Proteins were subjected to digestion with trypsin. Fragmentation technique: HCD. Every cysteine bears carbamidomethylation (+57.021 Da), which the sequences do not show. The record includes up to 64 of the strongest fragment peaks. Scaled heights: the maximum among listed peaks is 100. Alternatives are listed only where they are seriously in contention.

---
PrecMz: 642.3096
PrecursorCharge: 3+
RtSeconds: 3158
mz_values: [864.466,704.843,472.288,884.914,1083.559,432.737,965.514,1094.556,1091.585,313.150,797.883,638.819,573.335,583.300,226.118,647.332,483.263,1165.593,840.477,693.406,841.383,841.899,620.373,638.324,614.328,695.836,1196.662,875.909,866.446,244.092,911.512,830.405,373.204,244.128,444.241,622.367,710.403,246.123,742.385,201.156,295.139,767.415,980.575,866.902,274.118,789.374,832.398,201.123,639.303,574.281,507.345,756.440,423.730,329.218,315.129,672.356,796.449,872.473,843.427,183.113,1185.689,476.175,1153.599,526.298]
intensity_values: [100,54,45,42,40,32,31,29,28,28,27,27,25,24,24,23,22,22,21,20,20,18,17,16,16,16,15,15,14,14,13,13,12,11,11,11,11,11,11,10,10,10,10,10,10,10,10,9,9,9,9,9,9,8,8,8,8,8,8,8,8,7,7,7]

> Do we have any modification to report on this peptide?
Yes, it bears carbamylation on the N-terminus.

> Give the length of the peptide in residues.
17 residues long.

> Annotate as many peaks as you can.
m/z 472.288: y4
m/z 573.335: y5
m/z 767.415: y7
m/z 864.466: y8
m/z 432.737: y8(2+)
m/z 965.514: y9
m/z 483.263: y9(2+)
m/z 1094.556: y10
m/z 1165.593: y11
m/z 583.300: y11(2+)
m/z 647.332: y12(2+)
m/z 704.843: y13(2+)
m/z 797.883: y14(2+)
m/z 884.914: y16(2+)
m/z 244.128: b2
m/z 875.909: b16(2+)
m/z 423.730: y8-H2O(2+)
m/z 638.324: y12-H2O(2+)
m/z 638.819: y12-NH3(2+)
m/z 695.836: y13-H2O(2+)
m/z 789.374: y14-NH3(2+)
m/z 832.398: y15-H2O(2+)
m/z 226.118: b2-H2O
m/z 313.150: b3-H2O
m/z 866.902: b16-H2O(2+)
m/z 183.113: int SL-H2O
m/z 201.123: int SL
m/z 244.092: int DQ
m/z 246.123: int SW-CO
m/z 274.118: int SW
m/z 315.129: int DQA
m/z 476.175: int SSWD

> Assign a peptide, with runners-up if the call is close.
(carb)-LSSWDQAETPGHTPSLR
ID confidence: almost certain